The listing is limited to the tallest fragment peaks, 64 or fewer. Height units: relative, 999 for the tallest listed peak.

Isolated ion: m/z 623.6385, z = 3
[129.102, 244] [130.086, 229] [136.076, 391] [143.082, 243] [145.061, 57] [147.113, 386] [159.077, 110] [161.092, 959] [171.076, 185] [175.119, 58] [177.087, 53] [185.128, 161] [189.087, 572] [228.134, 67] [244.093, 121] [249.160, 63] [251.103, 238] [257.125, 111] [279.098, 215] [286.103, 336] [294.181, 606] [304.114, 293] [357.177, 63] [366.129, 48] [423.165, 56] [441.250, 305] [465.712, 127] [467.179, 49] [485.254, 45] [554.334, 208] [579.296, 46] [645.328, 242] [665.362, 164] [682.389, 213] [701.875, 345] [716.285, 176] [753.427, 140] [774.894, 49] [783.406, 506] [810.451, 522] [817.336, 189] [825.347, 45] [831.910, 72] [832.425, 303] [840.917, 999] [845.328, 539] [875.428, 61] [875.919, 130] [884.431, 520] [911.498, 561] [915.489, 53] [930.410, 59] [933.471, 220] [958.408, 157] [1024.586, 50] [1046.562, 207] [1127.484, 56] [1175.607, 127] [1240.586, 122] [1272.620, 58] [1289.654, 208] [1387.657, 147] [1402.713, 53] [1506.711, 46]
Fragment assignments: 147.113 [y1 +K], 294.181 [y2 +F], 441.250 [y3 +F], 554.334 [y4 +L], 682.389 [y5 +Q], 753.427 [y6 +A], 810.451 [y7 +G], 911.498 [y8 +T], 1024.586 [y9 +L], 1175.607 [y10 +E[Cation:Na]], 1289.654 [y11 +N], 645.328 [y11++], 701.875 [y12++ +L], 783.406 [y13++ +Y], 840.917 [y14++ +D], 884.431 [y15++ +S], 189.087 [b2 +TS], 304.114 [b3 +D], 467.179 [b4 +Y], 845.328 [b7 +LNE[Cation:Na]], 958.408 [b8 +L], 129.102 [y1-H2O], 130.086 [y1-NH3], 665.362 [y5-NH3], 579.296 [y10-H2O++], 1272.620 [y11-NH3], 774.894 [y13-NH3++], 831.910 [y14-H2O++], 875.428 [y15-H2O++], 875.919 [y15-NH3++], 171.076 [b2-H2O], 286.103 [b3-H2O], 161.092 [a2], 817.336 [a7], 159.077 [int(TG)], 228.134 [int(LN)], 251.103 [int(DY-CO)], 257.125 [int(GAQ)], 279.098 [int(DY)], 366.129 [int(SDY)], 136.076 [imm Y]
Best hit: TSDYLNELTGAQLFFK and a sodium ion in place of a proton (+21.982 Da), position not fixed by the fragments 90%
Taxon: Paracoccus denitrificans

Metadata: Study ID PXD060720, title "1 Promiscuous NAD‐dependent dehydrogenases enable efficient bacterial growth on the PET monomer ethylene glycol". The sample originates from Paracoccus denitrificans SD1. The sample: material: cells. Digestion protease: trypsin. The mass spectrometer used was Orbitrap Exploris 480, with HCD as the fragmentation method.